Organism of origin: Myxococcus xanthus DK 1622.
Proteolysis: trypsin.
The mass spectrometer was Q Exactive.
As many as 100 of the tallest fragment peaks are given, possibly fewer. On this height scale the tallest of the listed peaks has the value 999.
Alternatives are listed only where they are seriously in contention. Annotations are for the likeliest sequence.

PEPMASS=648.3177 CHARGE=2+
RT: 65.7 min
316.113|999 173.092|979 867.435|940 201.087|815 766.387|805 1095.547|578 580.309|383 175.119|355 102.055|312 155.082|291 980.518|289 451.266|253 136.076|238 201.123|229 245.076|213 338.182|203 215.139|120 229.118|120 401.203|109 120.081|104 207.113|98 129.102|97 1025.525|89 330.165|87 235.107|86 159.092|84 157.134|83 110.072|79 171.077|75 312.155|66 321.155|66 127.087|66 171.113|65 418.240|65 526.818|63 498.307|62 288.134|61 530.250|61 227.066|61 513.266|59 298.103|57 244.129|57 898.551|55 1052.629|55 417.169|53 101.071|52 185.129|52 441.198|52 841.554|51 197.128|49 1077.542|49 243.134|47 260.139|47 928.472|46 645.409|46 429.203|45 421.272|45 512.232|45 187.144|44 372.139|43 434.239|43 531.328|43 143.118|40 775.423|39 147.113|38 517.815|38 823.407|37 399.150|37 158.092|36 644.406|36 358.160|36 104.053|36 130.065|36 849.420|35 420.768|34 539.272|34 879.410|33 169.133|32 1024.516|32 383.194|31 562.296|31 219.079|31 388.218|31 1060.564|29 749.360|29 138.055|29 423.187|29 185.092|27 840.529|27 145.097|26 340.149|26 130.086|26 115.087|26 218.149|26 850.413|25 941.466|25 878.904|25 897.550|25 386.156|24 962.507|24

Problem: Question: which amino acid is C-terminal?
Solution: R, arginine.

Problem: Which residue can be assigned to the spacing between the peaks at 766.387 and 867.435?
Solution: The spacing of 101.048 matches threonine (T), whose residue mass is 101.048.

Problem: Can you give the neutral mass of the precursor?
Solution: M = (m/z − 1.00728) × 2 = 1294.621 Da.

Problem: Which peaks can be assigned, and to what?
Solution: y1 at 175.12, y2 at 338.18, y3 at 451.27, y4 at 580.31, y5 at 766.39, y6 at 867.44, y7 at 980.52, y8 at 1095.55, b2 at 201.09, b3 at 316.11, b5 at 530.25, y1-NH3 at 158.09, y2-NH3 at 321.16, y3-NH3 at 434.24, y4-H2O at 562.30, y5-NH3 at 749.36, y6-H2O at 849.42, y6-NH3 at 850.41, y7-H2O at 962.51, y8-H2O at 1077.54, y8-H2O++ at 539.27, b3-H2O at 298.10, b5-H2O at 512.23, a2 at 173.09, internal LT-CO at 187.14, internal LT-H2O at 197.13, internal DL-CO at 201.12, internal LT at 215.14, internal ED-H2O at 227.07, internal DL at 229.12, internal EL at 243.13, internal ED at 245.08, internal TW-CO at 260.14, internal TW at 288.13, internal DLT-H2O at 312.16, internal DLT at 330.17, internal EDL-H2O at 340.15, internal EDL at 358.16, immonium E at 102.06, immonium Y at 136.08, immonium W at 159.09

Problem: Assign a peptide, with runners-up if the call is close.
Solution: AEDLTWELYR (0.99)

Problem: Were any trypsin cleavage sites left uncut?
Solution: Zero.

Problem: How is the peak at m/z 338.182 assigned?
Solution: The peak at m/z 338.182 belongs to y2, i.e. the last 2 residues (YR), charge 1+.

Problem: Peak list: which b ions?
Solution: b2, b3 and b5.

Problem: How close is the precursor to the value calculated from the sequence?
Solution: Calculated m/z: 648.3170; error: +1.1 ppm.